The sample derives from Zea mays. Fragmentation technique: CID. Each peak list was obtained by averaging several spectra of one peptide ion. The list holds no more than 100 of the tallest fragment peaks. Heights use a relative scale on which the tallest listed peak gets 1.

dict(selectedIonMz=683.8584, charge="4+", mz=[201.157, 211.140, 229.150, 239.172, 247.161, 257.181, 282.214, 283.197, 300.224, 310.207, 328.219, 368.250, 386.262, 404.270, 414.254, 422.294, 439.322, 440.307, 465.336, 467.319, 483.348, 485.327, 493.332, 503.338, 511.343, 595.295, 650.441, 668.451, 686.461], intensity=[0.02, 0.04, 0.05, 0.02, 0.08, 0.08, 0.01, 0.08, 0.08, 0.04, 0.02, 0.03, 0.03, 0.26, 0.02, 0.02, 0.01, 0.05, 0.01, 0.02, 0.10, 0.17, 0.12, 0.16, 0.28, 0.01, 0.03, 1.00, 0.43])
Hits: {"LDVAGFHASELFVPEIAEVLFAAMR": "60%", "another sequence or form": "40%"}
Ion assignments:
y_5 595.30